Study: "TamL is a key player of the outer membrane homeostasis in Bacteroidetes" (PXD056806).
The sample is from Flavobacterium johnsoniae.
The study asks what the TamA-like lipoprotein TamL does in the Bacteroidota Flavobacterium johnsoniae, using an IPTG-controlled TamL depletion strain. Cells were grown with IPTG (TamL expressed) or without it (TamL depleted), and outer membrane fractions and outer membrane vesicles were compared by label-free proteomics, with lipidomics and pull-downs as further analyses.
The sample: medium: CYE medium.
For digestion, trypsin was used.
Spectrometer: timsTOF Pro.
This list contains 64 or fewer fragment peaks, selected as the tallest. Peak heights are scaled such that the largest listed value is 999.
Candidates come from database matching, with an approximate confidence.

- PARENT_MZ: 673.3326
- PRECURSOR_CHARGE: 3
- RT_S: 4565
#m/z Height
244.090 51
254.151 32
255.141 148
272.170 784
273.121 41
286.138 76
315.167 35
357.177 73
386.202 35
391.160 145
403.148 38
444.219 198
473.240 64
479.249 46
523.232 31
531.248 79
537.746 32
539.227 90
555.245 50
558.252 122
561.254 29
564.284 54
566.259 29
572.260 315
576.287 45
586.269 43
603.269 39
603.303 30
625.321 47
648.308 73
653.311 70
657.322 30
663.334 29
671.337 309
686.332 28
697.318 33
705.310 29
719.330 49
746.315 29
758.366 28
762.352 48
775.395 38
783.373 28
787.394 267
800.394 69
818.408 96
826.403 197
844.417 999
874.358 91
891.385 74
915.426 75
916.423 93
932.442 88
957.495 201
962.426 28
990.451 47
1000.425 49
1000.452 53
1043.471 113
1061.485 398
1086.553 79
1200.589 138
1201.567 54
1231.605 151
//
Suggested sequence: AVDASNLFNEIGLTEGDPR - 0.99
Molecular formula: C86H136N24O32 | Intensity explained: 72% | Bond coverage: 11 of 18
Annotation:
mz,ion
244.090,int. NE
255.141,y2-NH3
272.170,y2
273.121,int. ASN
286.138,b3
315.167,int. SNL
357.177,b4
386.202,int. ASNL
391.160,int. FNE
403.148,int. TEGD
444.219,y4
479.249,y9++
555.245,y5-H2O
558.252,b6
671.337,b7
787.394,y7
800.394,b8-H2O
818.408,b8
826.403,y8-H2O
844.417,y8
915.426,b9-NH3
932.442,b9
957.495,y9
1043.471,b10-H2O
1061.485,b10
1086.553,y10
1200.589,y11
1231.605,b12